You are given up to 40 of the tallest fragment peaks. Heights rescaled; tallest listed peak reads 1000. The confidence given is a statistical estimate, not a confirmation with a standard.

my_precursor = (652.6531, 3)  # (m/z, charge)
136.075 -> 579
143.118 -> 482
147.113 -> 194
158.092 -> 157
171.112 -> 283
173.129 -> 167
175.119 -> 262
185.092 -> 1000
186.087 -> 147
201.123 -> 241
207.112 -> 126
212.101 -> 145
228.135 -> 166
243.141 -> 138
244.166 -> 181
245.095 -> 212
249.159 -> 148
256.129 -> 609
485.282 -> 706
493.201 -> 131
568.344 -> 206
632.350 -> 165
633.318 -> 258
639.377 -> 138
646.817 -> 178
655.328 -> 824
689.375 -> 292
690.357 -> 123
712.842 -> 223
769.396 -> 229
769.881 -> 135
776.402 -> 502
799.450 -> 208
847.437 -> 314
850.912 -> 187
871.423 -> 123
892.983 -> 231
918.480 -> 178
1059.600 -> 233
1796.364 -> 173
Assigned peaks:
| m/z | ion |
|---|---|
| 147.11 | y1 +K |
| 633.32 | y6 |
| 871.42 | y8 +HT |
| 655.33 | y12(2+) |
| 712.84 | y13(2+) +D |
| 850.91 | y15(2+) +YL |
| 185.09 | b2 +[Acetyl]-AA |
| 256.13 | b3 +A |
| 646.82 | y12-NH3(2+) |
| 228.14 | a3 |
| 212.10 | int. PN |
| 136.08 | Y immonium |
Candidate sequences:
#1 [Acetyl]-AAAYLDPNLNHTPNSSTK [strong]
Mods: acetylation on the N-terminus; Precursor mass error: -0.5 ppm; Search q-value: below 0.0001; Protein: Focal adhesion kinase 1 (PTK2, Q05397); Residues: 2-19; Protein's organism: Homo sapiens

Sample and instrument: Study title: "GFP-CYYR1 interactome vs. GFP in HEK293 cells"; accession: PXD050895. Material from Homo sapiens was analysed. Enzyme used for proteolysis: trypsin. Spectra were recorded on Q Exactive HF-X using HCD fragmentation.